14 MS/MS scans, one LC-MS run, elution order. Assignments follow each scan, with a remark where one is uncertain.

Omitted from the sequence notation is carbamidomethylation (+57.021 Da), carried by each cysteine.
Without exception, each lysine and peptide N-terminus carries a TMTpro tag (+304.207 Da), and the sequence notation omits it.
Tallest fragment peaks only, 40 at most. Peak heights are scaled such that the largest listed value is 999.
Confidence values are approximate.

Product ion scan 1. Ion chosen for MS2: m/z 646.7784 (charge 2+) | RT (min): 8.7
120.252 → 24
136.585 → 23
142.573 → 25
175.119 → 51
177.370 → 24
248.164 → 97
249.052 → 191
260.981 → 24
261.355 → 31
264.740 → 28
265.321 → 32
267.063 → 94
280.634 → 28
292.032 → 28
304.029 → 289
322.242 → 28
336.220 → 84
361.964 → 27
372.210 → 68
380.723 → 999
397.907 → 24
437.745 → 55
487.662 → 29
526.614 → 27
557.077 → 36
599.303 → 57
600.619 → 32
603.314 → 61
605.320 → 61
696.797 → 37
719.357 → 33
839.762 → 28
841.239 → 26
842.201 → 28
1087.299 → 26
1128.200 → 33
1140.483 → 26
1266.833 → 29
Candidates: no confident match

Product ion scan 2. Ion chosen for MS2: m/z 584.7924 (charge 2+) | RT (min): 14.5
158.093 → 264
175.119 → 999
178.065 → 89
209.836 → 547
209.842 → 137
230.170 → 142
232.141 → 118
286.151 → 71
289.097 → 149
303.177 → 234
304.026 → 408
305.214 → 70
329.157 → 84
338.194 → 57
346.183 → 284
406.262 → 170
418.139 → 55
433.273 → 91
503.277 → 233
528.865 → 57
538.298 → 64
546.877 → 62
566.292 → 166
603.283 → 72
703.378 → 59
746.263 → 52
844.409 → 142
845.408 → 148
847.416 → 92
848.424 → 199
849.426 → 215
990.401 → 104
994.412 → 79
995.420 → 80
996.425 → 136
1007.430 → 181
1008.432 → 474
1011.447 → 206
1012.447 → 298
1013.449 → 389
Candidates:
1) TCQENGR (leaning)
Annotated peaks: y1-NH3 (158.093), y1 (175.119), y2 (232.141), whole tag (305.214), y3-NH3 (329.157), y3 (346.183), b1 (406.262), CQE internal (418.139), a2 (538.298), b2 (566.292), y5 (603.283)

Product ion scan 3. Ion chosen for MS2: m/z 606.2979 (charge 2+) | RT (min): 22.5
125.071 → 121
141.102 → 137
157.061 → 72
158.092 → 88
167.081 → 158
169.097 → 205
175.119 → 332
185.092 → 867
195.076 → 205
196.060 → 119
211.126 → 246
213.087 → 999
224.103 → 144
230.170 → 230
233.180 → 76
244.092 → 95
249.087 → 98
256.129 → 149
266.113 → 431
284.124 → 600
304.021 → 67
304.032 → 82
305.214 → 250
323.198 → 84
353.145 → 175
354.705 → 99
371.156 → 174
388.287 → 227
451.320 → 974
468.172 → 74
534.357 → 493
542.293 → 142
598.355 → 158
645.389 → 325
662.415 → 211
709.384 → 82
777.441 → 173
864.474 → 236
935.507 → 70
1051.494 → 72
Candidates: not identified

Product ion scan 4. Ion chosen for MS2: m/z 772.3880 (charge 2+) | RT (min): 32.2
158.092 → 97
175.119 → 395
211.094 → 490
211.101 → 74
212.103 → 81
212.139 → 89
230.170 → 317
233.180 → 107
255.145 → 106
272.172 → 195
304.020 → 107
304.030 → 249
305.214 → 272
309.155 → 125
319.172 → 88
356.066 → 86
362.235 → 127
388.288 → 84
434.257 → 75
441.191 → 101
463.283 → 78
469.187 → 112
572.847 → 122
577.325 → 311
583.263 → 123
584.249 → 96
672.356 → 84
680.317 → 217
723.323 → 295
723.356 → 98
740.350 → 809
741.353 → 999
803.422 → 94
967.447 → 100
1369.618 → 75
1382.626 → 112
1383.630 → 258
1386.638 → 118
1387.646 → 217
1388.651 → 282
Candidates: no confident match

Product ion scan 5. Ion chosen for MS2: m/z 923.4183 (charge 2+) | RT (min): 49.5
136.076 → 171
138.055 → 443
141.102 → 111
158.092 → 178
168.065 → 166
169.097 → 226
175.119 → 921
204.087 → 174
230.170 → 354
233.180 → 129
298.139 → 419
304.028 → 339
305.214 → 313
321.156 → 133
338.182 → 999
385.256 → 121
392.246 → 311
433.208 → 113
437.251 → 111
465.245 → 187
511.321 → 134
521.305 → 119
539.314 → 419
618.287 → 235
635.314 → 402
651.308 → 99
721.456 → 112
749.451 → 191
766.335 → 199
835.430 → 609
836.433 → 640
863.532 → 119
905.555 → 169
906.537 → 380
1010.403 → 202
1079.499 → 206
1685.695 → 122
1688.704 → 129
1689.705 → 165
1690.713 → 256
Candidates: unknown

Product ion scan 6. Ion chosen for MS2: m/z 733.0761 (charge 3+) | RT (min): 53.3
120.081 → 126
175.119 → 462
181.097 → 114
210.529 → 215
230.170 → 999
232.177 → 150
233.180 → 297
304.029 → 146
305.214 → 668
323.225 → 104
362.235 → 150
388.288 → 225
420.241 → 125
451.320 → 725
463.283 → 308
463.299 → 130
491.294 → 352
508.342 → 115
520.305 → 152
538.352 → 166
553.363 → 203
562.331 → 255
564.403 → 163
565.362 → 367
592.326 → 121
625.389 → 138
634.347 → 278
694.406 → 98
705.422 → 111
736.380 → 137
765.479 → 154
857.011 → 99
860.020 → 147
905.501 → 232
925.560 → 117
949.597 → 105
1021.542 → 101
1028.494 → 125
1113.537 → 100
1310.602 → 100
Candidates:
1) DKESDGETYIK (leaning)
Annotated peaks: whole tag (305.214), b1 (420.241), y1 (451.320), b3²⁺ (491.294), y2 (564.403), b5²⁺ (592.326)

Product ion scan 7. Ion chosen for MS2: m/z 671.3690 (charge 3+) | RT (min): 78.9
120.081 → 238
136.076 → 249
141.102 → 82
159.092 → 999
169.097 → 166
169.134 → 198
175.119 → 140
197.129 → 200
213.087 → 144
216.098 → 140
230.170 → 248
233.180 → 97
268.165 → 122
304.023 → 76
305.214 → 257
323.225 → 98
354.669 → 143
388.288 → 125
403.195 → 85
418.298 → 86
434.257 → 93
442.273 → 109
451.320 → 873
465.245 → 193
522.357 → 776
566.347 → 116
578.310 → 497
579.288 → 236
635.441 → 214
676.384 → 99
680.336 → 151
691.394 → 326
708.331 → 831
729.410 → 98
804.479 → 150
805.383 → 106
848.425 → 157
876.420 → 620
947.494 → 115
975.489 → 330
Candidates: no peptide assigned

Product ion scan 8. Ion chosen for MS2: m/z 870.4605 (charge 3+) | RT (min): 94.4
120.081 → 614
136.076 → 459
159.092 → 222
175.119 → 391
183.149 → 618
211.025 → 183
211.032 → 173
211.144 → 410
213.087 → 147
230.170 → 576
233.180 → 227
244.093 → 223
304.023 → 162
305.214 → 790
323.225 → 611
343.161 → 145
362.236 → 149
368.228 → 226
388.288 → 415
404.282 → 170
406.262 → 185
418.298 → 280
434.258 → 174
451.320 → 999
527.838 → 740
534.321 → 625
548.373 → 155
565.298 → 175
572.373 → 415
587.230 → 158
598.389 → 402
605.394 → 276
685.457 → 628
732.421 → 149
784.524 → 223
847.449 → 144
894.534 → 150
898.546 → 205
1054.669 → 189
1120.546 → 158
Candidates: no reliable match

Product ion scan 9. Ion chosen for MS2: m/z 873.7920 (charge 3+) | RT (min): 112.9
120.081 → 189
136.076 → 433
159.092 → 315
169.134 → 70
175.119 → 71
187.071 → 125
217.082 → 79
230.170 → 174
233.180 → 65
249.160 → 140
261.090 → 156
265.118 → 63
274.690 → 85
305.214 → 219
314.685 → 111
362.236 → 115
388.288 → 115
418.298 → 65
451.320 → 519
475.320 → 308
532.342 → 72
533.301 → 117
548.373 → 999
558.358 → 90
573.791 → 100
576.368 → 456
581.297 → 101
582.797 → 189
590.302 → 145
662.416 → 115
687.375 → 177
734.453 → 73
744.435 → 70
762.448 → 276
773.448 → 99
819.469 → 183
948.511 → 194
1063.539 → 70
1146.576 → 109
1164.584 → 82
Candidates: unknown

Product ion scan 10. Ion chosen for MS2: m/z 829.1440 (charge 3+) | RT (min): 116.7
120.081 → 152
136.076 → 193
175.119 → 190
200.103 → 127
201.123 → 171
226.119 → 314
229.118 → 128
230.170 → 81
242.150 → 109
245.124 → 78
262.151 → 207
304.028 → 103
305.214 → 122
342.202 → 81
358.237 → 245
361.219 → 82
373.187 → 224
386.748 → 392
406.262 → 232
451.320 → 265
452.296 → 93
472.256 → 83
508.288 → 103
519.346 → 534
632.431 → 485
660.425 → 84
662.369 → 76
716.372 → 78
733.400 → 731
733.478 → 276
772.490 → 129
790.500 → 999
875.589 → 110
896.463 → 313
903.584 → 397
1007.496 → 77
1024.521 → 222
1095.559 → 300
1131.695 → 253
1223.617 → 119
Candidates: no peptide assigned

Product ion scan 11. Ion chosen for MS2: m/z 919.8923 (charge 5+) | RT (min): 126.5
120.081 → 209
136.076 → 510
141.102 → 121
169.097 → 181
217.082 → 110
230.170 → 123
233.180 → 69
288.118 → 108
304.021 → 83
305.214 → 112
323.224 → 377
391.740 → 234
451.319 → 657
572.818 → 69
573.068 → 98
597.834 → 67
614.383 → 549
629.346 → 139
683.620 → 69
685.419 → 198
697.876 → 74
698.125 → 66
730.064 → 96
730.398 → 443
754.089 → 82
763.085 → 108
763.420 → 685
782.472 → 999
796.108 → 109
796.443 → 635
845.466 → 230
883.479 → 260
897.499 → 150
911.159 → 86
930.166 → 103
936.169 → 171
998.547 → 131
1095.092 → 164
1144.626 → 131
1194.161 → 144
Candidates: unknown

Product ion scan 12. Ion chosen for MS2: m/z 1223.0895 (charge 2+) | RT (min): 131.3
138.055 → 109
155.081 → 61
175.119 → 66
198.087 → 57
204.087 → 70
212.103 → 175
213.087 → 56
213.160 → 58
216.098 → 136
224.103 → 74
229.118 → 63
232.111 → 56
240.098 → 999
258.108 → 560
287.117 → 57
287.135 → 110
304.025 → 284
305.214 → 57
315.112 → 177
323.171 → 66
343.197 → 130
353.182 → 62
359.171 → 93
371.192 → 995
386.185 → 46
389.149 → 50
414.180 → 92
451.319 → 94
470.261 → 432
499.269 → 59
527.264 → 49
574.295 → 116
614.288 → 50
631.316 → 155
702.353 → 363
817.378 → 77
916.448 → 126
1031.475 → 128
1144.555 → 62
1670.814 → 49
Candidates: no peptide assigned

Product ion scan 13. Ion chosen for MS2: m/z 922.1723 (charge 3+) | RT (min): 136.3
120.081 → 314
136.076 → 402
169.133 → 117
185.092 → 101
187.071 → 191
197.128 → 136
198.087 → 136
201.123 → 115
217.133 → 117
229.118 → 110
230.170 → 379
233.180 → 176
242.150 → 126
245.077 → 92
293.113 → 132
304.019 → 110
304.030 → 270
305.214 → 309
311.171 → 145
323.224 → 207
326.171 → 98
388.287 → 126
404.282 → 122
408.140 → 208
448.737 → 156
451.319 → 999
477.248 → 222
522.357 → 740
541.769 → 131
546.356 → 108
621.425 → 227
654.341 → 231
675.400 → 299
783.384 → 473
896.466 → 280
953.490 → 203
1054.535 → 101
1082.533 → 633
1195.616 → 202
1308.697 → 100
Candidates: no peptide assigned

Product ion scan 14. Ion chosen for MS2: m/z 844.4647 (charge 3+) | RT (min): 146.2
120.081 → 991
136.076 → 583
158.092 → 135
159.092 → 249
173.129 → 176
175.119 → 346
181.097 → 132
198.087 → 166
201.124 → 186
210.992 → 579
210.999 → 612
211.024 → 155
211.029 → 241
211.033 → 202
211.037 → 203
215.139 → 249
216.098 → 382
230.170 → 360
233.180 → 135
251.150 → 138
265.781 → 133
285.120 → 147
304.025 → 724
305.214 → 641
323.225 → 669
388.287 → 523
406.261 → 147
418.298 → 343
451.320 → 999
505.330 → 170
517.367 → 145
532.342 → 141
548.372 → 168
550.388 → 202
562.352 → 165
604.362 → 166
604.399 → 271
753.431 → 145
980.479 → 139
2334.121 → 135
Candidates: unknown

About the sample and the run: Source species: Rattus norvegicus. Conditions of this sample: strain: Wistar (RjHan:WI), male; material: liver; fraction: 2. The peptides come from proteins digested with trypsin. Instrument = Q Exactive HF; fragmentation = HCD.